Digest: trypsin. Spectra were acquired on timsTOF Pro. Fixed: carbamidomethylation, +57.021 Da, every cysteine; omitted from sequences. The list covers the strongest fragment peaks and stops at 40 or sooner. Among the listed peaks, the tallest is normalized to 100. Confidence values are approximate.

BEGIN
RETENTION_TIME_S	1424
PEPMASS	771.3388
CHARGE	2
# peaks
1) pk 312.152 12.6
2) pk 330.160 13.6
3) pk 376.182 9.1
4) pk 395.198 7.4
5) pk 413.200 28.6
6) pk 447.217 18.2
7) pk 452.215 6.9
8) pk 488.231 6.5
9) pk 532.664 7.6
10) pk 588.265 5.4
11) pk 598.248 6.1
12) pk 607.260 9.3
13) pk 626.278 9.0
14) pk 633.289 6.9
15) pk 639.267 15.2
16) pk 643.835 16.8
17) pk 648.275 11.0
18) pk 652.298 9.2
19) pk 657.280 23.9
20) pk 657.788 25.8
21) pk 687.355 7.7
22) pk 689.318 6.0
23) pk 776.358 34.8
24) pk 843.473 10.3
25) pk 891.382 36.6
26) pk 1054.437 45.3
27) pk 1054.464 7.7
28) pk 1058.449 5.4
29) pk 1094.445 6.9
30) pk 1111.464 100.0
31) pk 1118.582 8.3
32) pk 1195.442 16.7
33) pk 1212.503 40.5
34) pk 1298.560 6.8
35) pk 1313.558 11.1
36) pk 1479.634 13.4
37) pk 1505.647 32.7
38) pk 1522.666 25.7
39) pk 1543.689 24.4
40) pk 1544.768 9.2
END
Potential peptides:
1. DLTTGYDSNQADNK | 99%
PTMs: none
Monoisotopic mass: 1540.6641 Da
Mass error: -0.7 ppm
Share of listed intensity explained: 63%
Bond coverage: 9 of 13
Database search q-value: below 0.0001
Measured neutral mass: 1540.663 Da
Order taken from the database: D1-L2, N9-Q10, D12-K14
Peak annotations: 312.152 -> b3-H2O | 330.160 -> b3 | 376.182 -> y3 | 413.200 -> b4-H2O | 447.217 -> y4 | 488.231 -> b5 | 598.248 -> y11-NH3++ | 633.289 -> b6-H2O | 648.275 -> y12-H2O++ | 657.280 -> y12++ | 657.788 -> y12++ iso1 | 689.318 -> y6 | 776.358 -> y7 | 891.382 -> y8 | 1054.437 -> y9 | 1094.445 -> y10-NH3 | 1111.464 -> y10 | 1212.503 -> y11 | 1313.558 -> y12